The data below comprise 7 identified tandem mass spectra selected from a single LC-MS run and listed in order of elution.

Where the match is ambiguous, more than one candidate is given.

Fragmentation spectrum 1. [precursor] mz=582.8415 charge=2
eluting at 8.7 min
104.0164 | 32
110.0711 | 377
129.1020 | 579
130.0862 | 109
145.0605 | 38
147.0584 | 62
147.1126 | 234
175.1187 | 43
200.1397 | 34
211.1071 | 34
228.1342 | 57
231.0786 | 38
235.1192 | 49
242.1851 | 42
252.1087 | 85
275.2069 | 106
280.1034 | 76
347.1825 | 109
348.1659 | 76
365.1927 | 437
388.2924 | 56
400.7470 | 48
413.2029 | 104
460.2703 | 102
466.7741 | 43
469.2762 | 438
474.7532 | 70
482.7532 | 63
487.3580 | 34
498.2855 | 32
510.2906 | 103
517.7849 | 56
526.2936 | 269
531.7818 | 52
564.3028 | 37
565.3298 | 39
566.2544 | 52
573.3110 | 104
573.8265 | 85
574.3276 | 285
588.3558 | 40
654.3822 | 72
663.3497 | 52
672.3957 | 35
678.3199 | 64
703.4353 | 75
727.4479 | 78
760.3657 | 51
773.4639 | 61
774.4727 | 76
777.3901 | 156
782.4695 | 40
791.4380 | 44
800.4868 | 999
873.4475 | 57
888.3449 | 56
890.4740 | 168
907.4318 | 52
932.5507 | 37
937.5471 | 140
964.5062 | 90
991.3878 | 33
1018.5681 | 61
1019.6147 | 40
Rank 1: INHPSEVLKK [99%]
Theoretical neutral mass: 1163.6663 Da
Precursor mass error: +1.9 ppm
Explained intensity: 77%
From protein: 30S ribosomal protein S1 (Amuc_0247, B2UME1)
Residues the ladder does not order: S5-E6
Matched peaks: imm. H 110.0711 | y1-H2O 129.1020 | y1-NH3 130.0862 | y1 147.1126 | a2 200.1397 | b2-NH3 211.1071 | b2 228.1342 | int. HP 235.1192 | int. LK 242.1851 | int. NH 252.1087 | y2 275.2069 | b3-H2O 347.1825 | b3-NH3 348.1659 | b3 365.1927 | y3 388.2924 | y7 2+ 400.7470 | int. PSEV 413.2029 | y8-H2O 2+ 460.2703 | y8 2+ 469.2762 | y4 487.3580 | y9-NH3 2+ 517.7849 | y9 2+ 526.2936 | precursor-NH3 2+ 574.3276 | int. PSEVLK 654.3822 | b6 678.3199 | y6 703.4353 | b7-NH3 760.3657 | b7 777.3901 | y7-H2O 782.4695 | y7 800.4868 | b8-NH3 873.4475 | b8 890.4740 | y8 937.5471 | b9 1018.5681

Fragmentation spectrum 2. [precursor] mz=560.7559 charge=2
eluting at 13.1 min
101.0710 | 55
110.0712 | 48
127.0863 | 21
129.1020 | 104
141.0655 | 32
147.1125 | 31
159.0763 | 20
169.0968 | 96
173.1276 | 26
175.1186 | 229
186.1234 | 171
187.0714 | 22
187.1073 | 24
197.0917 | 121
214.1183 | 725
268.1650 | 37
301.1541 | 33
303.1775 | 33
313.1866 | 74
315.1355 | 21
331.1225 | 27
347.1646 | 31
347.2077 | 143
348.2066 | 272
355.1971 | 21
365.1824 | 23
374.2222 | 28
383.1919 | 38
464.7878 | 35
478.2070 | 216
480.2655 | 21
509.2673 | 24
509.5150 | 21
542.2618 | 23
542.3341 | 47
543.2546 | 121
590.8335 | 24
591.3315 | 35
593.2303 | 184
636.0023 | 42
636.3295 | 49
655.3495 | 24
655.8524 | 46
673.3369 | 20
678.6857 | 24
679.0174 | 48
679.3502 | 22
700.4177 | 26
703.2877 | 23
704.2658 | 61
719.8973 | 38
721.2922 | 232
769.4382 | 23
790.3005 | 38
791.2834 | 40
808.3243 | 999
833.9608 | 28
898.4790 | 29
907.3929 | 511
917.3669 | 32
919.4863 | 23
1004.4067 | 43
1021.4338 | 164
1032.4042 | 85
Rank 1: VNVSQDMGDR [99%]
Theoretical neutral mass: 1119.4979 Da
Precursor mass error: -0.6 ppm
Explained intensity: 68%
From protein: Outer membrane autotransporter barrel domain protein (Amuc_1537, B2ULH1)
Residues the ladder does not order: G8-D9
Matched peaks: imm. Q 101.0710 | int. VS-H2O 169.0968 | y1 175.1186 | a2 186.1234 | int. VS 187.1073 | b2-NH3 197.0917 | b2 214.1183 | b3 313.1866 | int. SQD 331.1225 | y3 347.1646 | b4-NH3 383.1919 | y4 478.2070 | y5 593.2303 | y6-H2O 703.2877 | y6-NH3 704.2658 | y6 721.2922 | y7 808.3243 | y8 907.3929 | y9-NH3 1004.4067 | y9 1021.4338

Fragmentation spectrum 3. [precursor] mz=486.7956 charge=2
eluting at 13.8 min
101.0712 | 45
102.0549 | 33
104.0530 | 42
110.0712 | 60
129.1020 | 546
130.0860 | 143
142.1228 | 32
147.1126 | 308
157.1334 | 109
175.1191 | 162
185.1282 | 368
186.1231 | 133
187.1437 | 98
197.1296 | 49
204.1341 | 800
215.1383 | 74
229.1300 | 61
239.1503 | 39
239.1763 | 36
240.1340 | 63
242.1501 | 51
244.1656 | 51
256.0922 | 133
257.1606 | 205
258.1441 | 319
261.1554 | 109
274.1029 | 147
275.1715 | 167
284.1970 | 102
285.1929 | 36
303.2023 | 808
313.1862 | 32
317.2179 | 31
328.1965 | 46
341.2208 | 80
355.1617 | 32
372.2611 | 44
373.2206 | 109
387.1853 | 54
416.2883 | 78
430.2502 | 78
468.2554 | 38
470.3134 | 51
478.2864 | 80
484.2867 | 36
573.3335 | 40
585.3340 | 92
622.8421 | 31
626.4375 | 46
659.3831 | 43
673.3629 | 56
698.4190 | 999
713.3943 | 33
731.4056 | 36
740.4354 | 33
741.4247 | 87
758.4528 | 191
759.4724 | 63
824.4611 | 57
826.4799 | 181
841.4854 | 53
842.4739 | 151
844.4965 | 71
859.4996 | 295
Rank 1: ITVRLDQK [99%]
Theoretical neutral mass: 971.5764 Da
Precursor mass error: +0.3 ppm
Explained intensity: 49%
From protein: 17 kDa surface antigen (Amuc_1310, B2URP9)
Residues the ladder does not order: L5-D6
Matched peaks: imm. Q 101.0712 | y1-H2O 129.1020 | y1-NH3 130.0860 | y1 147.1126 | a2 187.1437 | b2-H2O 197.1296 | b2 215.1383 | y2-H2O 257.1606 | y2-NH3 258.1441 | y2 275.1715 | y7 2+ 430.2502 | b4 470.3134 | precursor-NH3 2+ 478.2864 | int. VRLD 484.2867 | y5 659.3831 | b6 698.4190 | y6-H2O 740.4354 | y6-NH3 741.4247 | y6 758.4528 | b7 826.4799 | y7-H2O 841.4854 | y7-NH3 842.4739 | y7 859.4996

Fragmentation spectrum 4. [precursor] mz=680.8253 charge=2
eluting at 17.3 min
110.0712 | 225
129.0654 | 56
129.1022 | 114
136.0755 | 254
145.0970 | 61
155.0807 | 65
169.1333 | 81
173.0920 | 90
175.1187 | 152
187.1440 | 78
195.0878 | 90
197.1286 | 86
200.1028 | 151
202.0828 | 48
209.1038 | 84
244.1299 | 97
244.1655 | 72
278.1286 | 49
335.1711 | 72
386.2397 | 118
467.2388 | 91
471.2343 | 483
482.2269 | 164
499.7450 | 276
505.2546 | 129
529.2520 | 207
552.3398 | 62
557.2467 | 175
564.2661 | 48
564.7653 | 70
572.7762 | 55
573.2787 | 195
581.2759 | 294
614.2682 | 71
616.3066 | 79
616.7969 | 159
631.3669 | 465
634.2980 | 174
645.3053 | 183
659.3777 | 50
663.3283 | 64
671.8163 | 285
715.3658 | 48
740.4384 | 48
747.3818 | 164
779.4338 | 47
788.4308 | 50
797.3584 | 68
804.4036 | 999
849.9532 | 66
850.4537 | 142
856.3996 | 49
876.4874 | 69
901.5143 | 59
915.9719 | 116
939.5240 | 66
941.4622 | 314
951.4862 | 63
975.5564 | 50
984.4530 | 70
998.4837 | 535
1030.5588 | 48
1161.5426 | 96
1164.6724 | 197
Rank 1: AGAYGHGLEQVCR [99%]
Theoretical neutral mass: 1359.6354 Da
Precursor mass error: +0.5 ppm
Explained intensity: 61%
From protein: Alanine racemase (Amuc_2011, B2UP50)
Residues the ladder does not order: none
Matched peaks: imm. H 110.0712 | b2 129.0654 | imm. Y 136.0755 | y1 175.1187 | int. GH 195.0878 | b3 200.1028 | y2 278.1286 | y8 2+ 471.2343 | y9 2+ 499.7450 | y4 505.2546 | a6 529.2520 | b6 557.2467 | y10 2+ 581.2759 | b7 614.2682 | y11 2+ 616.7969 | y5 634.2980 | y12 2+ 645.3053 | precursor-H2O 2+ 671.8163 | y6 747.3818 | y7 804.4036 | b9 856.3996 | y8 941.4622 | b10 984.4530 | y9 998.4837 | y10 1161.5426

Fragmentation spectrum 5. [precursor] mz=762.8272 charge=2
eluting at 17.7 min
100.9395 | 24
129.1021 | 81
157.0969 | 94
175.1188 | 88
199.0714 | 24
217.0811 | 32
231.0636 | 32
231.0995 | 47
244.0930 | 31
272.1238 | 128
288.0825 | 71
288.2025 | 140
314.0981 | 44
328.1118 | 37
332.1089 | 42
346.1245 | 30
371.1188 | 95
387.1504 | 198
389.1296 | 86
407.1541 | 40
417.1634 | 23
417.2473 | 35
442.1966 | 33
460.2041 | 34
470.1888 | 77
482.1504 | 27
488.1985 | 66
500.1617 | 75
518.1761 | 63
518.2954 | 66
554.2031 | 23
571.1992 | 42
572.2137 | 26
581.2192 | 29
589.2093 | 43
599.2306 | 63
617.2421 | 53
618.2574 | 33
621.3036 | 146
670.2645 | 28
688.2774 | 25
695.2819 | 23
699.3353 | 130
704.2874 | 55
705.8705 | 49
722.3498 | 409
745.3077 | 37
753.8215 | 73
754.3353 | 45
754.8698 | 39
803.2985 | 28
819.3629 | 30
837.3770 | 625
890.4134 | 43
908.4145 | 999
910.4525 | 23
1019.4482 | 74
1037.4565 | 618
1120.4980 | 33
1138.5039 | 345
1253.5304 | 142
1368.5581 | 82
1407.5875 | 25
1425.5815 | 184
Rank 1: VGDDTEADTCTEIR [99%]
Theoretical neutral mass: 1523.6410 Da
Precursor mass error: -0.7 ppm
Explained intensity: 85%
From protein: Vitamin B12-dependent ribonucleotide reductase (Amuc_1970, B2UNR7)
Residues the ladder does not order: none
Matched peaks: a2 129.1021 | b2 157.0969 | y1 175.1188 | int. DT-H2O 199.0714 | int. DT 217.0811 | int. TE 231.0995 | b3 272.1238 | int. GDD 288.0825 | y2 288.2025 | int. DDT-H2O 314.0981 | int. DTE-H2O 328.1118 | int. DDT 332.1089 | int. DTE 346.1245 | b4 387.1504 | int. GDDT 389.1296 | int. DTEA 417.1634 | y3 417.2473 | a5 460.2041 | b5-H2O 470.1888 | b5 488.1985 | y4 518.2954 | b6-H2O 599.2306 | b6 617.2421 | y11-H2O 2+ 618.2574 | y5 621.3036 | b7-H2O 670.2645 | b7 688.2774 | y13-H2O 2+ 704.2874 | y6 722.3498 | precursor-H2O 2+ 753.8215 | b8 803.2985 | y7-H2O 819.3629 | y7 837.3770 | y8 908.4145 | y9-H2O 1019.4482 | y9 1037.4565 | y10-H2O 1120.4980 | y10 1138.5039 | y11 1253.5304 | y12 1368.5581 | y13 1425.5815

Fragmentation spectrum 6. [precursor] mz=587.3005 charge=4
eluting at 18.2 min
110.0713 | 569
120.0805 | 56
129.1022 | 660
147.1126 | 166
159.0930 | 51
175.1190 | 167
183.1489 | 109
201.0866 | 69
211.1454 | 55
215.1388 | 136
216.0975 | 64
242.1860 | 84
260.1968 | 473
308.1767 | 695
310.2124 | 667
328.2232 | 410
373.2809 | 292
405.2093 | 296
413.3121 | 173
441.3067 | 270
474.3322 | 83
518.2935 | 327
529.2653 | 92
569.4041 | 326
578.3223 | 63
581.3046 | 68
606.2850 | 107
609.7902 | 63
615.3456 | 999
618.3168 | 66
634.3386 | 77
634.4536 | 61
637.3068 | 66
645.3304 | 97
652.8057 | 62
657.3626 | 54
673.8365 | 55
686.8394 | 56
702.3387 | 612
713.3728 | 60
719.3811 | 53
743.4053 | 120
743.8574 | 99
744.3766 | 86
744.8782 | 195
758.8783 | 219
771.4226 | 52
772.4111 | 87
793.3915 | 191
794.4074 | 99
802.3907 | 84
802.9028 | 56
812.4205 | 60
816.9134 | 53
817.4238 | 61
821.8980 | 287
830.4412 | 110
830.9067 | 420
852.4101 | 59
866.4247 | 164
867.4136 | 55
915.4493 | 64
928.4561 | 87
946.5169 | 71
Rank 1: VGVEANPRHEEAGGLSGAPLTER [90%]
Theoretical neutral mass: 2345.1724 Da
Precursor mass error: +0.2 ppm
Explained intensity: 55%
From protein: Dihydroorotate dehydrogenase (quinone) (pyrD, B2UNA2)
Residues the ladder does not order: V1-G14, T21-E22
Matched peaks: imm. H 110.0713 | a2 129.1022 | y1 175.1190 | int. PL-CO 183.1489 | int. EA 201.0866 | int. PL 211.1454 | int. LT 215.1388 | int. SGA 216.0975 | y5 2+ 308.1767 | y3 405.2093 | y4 518.2935 | y5 615.3456 | b14 2+ 702.3387 | y7 743.4053 | b15 2+ 758.8783 | b16-H2O 2+ 793.3915 | b16 2+ 802.3907 | y8-H2O 812.4205 | b17-H2O 2+ 821.8980 | y8 830.4412 | b17 2+ 830.9067 | b18 2+ 866.4247

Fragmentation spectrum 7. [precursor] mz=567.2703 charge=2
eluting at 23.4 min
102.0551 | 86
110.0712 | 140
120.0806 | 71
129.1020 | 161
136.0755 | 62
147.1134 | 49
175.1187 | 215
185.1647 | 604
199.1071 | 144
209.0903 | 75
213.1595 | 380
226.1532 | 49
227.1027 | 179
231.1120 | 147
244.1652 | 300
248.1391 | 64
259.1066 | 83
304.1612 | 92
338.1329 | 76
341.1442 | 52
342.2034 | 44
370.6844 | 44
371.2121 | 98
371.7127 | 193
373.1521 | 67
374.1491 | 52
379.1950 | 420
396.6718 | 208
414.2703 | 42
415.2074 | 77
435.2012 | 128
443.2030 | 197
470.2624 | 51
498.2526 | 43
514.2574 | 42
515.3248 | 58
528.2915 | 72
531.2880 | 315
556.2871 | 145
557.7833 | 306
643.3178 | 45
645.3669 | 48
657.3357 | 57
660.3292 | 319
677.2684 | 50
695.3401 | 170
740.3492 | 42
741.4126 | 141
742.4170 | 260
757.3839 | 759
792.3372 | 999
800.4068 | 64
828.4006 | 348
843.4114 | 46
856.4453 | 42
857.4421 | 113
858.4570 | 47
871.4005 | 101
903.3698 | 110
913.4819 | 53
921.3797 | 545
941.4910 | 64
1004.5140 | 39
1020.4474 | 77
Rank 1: LVEPEMMER [99%]
Theoretical neutral mass: 1132.5257 Da
Precursor mass error: +0.3 ppm
Explained intensity: 35%
From protein: Phosphoribosylamine--glycine ligase (purD, B2UN65)
Residues the ladder does not order: P4-M6
Matched peaks: imm. E 102.0551 | y1 175.1187 | a2 185.1647 | b2 213.1595 | y2 304.1612 | b3 342.2034 | y6 2+ 396.6718 | y3 435.2012 | y5-H2O 677.2684 | y6 792.3372 | y7-H2O 903.3698 | y7 921.3797 | y8 1020.4474
Further peaks fit a co-eluting peptide: AYAHITGGGLPENLER (3+), giving b4 443.2030 | y4 531.2880 | b5 556.2871 | b6 657.3357 | y5 660.3292 | y6 757.3839 | b9 828.4006

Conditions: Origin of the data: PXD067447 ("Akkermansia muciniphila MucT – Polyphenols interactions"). Sample origin: Akkermansia muciniphila ATCC BAA-835. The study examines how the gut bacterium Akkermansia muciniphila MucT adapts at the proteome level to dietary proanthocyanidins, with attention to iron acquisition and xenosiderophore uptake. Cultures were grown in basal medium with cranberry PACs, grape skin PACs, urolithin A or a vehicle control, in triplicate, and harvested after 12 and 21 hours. Experimental condition: strain: MucT (ATCC BAA-835); material: cells; medium: basal medium; treatment: vehicle control; time: 21 h. Proteins were subjected to digestion with trypsin. Instrument = Orbitrap Exploris 480; fragmentation = HCD.